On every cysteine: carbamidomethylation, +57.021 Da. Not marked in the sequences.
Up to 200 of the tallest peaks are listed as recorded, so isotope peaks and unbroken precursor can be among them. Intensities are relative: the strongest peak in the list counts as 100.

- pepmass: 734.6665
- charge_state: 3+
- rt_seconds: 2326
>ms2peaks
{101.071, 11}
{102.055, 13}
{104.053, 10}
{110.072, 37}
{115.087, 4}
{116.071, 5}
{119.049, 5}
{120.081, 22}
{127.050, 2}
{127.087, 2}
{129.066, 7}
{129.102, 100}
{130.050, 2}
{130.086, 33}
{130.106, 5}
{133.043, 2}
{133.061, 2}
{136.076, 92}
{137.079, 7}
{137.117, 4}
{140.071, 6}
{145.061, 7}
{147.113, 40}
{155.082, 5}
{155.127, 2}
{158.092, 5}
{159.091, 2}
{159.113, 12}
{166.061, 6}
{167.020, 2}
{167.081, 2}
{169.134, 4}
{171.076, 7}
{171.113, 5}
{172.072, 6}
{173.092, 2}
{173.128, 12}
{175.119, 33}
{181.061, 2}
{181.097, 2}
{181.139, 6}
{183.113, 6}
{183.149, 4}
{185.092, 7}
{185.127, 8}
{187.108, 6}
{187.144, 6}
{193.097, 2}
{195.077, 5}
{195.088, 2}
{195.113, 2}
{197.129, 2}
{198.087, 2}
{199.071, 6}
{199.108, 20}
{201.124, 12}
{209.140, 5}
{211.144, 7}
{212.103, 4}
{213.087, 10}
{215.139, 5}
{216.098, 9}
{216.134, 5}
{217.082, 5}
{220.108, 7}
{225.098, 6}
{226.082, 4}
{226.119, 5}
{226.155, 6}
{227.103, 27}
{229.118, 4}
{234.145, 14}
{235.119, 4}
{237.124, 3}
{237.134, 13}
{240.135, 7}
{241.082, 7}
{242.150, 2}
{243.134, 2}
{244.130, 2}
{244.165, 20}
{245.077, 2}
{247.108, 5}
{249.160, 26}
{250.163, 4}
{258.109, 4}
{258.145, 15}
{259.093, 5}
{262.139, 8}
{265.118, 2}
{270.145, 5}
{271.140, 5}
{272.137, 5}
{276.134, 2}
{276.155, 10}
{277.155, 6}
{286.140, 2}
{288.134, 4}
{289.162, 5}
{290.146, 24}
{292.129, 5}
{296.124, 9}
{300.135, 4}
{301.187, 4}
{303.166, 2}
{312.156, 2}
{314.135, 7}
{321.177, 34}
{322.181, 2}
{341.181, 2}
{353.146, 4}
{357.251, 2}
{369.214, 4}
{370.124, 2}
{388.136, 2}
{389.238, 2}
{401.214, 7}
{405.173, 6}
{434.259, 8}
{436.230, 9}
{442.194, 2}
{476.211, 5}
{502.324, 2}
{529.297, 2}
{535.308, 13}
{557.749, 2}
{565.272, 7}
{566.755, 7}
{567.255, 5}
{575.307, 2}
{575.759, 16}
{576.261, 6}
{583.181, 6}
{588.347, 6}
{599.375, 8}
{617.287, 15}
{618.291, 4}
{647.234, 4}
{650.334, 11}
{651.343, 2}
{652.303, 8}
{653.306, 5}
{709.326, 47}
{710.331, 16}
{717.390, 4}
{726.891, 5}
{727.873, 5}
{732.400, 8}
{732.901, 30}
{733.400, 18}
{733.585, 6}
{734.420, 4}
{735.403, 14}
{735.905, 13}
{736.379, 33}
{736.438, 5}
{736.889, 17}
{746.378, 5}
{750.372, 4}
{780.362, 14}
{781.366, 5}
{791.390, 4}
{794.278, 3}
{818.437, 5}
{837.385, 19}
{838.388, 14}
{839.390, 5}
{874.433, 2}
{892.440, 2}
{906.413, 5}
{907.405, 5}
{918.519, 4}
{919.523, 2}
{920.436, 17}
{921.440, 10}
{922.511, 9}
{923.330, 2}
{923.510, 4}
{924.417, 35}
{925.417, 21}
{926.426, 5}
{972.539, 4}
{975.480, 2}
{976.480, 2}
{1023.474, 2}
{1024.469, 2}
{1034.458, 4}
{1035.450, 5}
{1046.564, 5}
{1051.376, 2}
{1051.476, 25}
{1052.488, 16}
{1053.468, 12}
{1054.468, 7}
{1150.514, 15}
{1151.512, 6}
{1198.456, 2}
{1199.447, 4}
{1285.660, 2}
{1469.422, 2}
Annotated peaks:
175.119	y1 +R
289.162	y2 +N
436.230	y3 +F
565.272	y4 +E
652.303	y5 +S
709.326	y6 +G
780.362	y7 +A
837.385	y8 +G
924.417	y9 +S
1053.468	y10 +E
1150.514	y11 +P
575.759	y11²⁺
791.390	b6
920.436	b7 +E
1051.476	b8 +M
158.092	y1-NH3
272.137	y2-NH3
906.413	y9-H2O
1035.450	y10-H2O
566.755	y11-H2O²⁺
1034.458	b8-NH3
892.440	a7
198.087	int SGA-H2O
216.098	int SGA
296.124	int PES-H2O
314.135	int PES
370.124	int EEE-H2O
388.136	int EEE
442.194	int PESGA
101.071	immonium Q
102.055	immonium E
104.053	immonium M
120.081	immonium F
136.076	immonium Y
137.079	immonium Y isotope
567.255	y11-H2O²⁺ isotope
576.261	y11²⁺ isotope
653.306	y5 isotope
710.331	y6 isotope
781.366	y7 isotope
838.388	y8 isotope
839.390	y8 2nd isotope
921.440	b7 isotope
925.417	y9 isotope
926.426	y9 2nd isotope
1052.488	b8 isotope
1054.468	y10 isotope
1151.512	y11 isotope
First choice: KIYQEEEMPESGAGSEFNR selected as M+1 [fairly high]
Modified residues: none; Bond coverage: 13 of 18; Source protein: General transcription factor IIF subunit 1 (GTF2F1, P35269); Species: Homo sapiens; Precursor neutral mass: 2200.978 Da (M+1 peak); Order not shown by the fragments: K1-E6

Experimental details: The biological material was derived from Homo sapiens. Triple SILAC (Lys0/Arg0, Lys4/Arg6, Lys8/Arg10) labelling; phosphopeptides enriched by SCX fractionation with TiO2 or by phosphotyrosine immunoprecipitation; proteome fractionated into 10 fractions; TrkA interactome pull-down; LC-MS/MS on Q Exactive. Experimental condition: strain: SH-SY5Y; material: cells; genotype: tetracycline-inducible TrkA expression, induced; treatment: NGF, unstimulated control (SILAC mix); method: Q Exactive, triple SILAC labelling; extract: whole proteome, fractionated; silac time points: 0, 24, 48 h; fraction: F5. Protease for the digest: trypsin. Note that fragmentation was by HCD.